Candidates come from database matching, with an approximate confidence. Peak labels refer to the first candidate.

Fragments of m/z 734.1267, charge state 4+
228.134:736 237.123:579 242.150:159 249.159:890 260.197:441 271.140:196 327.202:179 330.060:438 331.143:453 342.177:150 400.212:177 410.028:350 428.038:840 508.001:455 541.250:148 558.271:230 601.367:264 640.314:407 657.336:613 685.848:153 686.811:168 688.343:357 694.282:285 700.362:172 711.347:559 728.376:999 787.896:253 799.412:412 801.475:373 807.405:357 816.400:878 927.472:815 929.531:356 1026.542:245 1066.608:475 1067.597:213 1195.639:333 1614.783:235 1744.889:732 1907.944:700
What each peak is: {"y(2)": 260.197, "y(5)": 601.367, "y(7)": 801.475, "y(8)": 929.531, "y(9)": 1066.608, "y(10)": 1195.639, "y(13) 2+": 787.896, "y(14) 2+": 816.400, "y(15)": 1744.889, "y(16)": 1907.944, "b(2)": 228.134, "b(3)": 327.202, "b(5)": 558.271, "b(6)": 657.336, "b(7)": 728.376, "b(8)": 799.412, "b(9)": 927.472, "b(10)": 1026.542, "y(14)-NH3": 1614.783, "y(14)-H2O 2+": 807.405, "b(5)-NH3": 541.250, "b(6)-NH3": 640.314, "b(7)-NH3": 711.347, "int. AVA": 242.150, "int. AAQ": 271.140, "int. VC[+57.0215]A": 331.143, "int. INN": 342.177}
Plausible peptides:
1. LNVC[+57.0215]AVAAQVYIGSEYEHQSINNIIK 0.99
Modified residues: carbamidomethylation on C4
Theoretical neutral mass: 2932.4753 Da
Precursor mass error: +0.8 ppm
Share of listed intensity explained: 70%
Order not shown by the fragments: L1-N2, C4-A5, S14-Y16, S20-I21, N22-I24, I25-K26

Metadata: Peptides were generated by digestion with trypsin.